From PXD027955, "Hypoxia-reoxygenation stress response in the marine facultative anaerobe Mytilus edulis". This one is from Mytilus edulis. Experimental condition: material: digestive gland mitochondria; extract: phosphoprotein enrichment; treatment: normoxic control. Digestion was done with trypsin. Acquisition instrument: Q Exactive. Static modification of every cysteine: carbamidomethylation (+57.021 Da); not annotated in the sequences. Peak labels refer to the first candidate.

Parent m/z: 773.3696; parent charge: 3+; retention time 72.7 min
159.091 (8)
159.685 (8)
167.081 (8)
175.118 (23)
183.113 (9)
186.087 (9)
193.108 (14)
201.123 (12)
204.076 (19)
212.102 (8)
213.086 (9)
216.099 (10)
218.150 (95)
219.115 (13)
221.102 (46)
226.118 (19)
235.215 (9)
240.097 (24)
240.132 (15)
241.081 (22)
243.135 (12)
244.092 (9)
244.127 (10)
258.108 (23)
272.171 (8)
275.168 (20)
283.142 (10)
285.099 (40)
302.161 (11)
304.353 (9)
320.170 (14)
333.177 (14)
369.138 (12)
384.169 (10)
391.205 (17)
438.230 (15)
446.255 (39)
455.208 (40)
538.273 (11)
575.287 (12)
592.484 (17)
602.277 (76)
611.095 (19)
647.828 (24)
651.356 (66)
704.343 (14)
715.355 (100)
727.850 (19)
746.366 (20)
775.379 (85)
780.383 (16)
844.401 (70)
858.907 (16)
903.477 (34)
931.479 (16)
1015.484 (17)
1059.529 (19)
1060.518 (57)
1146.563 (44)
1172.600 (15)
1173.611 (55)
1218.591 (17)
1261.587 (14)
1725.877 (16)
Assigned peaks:
* 186.087 = internal-AN
* 201.123 = y2-NH3
* 216.099 = internal-NE-CO
* 218.150 = y2
* 221.102 = b2-CH4SO
* 240.097 = internal-EQ-H2O
* 243.135 = internal-IE
* 244.092 = internal-NE
* 258.108 = internal-EQ
* 285.099 = b2
* 320.170 = b3-CH4SO
* 333.177 = y3
* 384.169 = b3
* 391.205 = b4-CH4SO
* 446.255 = y4
* 455.208 = b4
* 538.273 = b5-CH4SO
* 602.277 = b5
* 651.356 = b6-CH4SO
* 704.343 = y6
* 715.355 = b6
* 775.379 = y7
* 844.401 = b7
* 858.907 = y15^2+
* 903.477 = y8
* 1015.484 = y9-NH3
* 1146.563 = y10
Proposed peptide: HM(ox)VAFIEQEANEKAEEIDAK
Conf.: secure
Other contenders: -
Formula: C99H156N26O36S; Theoretical neutral mass: 2317.0896 Da; Explained intensity: 61%; Bond coverage: 13 of 19; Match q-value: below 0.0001; Precursor neutral mass: 2317.087 Da; Order taken from the database: H1-M2, Q8-A10, N11-E12, A19-K20